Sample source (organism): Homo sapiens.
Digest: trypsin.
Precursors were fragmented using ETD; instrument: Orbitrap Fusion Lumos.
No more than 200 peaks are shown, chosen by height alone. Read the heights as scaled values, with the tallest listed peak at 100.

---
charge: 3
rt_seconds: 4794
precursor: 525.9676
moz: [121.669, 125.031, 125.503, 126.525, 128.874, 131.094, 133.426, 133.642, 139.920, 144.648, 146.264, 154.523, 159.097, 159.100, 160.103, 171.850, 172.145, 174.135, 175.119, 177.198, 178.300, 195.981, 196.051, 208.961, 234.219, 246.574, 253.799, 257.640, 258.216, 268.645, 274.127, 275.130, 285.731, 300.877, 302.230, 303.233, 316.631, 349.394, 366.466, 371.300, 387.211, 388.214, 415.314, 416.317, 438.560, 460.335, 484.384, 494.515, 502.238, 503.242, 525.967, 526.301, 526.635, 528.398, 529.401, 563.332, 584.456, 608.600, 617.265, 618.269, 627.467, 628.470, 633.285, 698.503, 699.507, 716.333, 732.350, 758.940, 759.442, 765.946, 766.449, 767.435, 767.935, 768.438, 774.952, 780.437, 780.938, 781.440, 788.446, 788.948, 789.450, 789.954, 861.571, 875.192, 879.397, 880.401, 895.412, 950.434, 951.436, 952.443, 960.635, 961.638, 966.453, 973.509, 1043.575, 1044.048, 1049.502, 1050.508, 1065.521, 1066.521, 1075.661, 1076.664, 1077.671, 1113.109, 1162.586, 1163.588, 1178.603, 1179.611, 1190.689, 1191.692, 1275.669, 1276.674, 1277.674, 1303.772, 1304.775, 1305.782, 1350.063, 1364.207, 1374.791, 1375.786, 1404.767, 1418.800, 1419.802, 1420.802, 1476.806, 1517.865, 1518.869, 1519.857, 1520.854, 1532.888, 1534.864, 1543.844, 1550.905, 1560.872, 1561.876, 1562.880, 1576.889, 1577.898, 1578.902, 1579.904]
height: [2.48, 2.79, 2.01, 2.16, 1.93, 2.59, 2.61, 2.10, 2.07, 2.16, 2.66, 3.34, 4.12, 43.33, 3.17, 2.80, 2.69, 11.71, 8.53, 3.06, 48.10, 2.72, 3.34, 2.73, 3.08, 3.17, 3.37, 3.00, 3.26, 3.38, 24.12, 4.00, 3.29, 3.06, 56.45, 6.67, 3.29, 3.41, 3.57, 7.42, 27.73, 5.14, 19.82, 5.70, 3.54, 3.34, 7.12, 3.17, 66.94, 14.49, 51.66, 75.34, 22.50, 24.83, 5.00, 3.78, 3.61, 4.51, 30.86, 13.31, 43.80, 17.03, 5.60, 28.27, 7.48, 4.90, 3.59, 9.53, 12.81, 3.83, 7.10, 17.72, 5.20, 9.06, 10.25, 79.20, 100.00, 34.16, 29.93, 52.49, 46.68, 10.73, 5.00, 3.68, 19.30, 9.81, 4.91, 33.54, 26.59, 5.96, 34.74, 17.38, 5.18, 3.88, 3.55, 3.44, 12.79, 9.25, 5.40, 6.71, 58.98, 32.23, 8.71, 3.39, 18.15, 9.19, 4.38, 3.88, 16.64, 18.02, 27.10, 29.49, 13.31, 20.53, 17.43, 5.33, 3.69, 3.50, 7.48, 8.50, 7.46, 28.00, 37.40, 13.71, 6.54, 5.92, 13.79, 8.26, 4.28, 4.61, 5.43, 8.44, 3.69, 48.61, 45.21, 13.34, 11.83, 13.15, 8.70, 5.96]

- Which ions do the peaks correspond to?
  y1 175.12, y5 633.29, y6 732.35, y7 895.41, y8 966.45, y9 1065.52, y10 1178.60, z1 159.10, z2 274.13, z3 387.21, z4 502.24, z5 617.27, z6 716.33, z7 879.40, z8 950.43, z9 1049.50, z10 1162.59, z11 1275.67, c1 174.14, c2 302.23, c3 415.31, c4 528.40, c5 627.47, c6 698.50, c7 861.57, c8 960.64, c9 1075.66, c10 1190.69, c11 1303.77, c12 1418.80, z4+H 503.24, z5+H 618.27, z7+H 880.40, z8+H 951.44, z9+H 1050.51, z10+H 1163.59, z11+H 1276.67, z12+H 1404.77, prec(3+) 525.97, prec(2+) 788.45, z1 isotope 160.10, z2 isotope 275.13, c2 isotope 303.23, z3 isotope 388.21, c3 isotope 416.32, prec(3+) isotope 526.30, prec(3+) 2nd isotope 526.64, c4 isotope 529.40, c5 isotope 628.47, c6 isotope 699.51, prec(2+) isotope 788.95, prec(2+) 2nd isotope 789.45, prec(2+) 3rd isotope 789.95, z8+H isotope 952.44, c8 isotope 961.64, y9 isotope 1066.52, c9 isotope 1076.66, c9 2nd isotope 1077.67, y10 isotope 1179.61, c10 isotope 1191.69, z11+H isotope 1277.67, c11 isotope 1304.78, c11 2nd isotope 1305.78, c12 isotope 1419.80, c12 2nd isotope 1420.80

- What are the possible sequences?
  RKLIVAYVDDLDR - 99%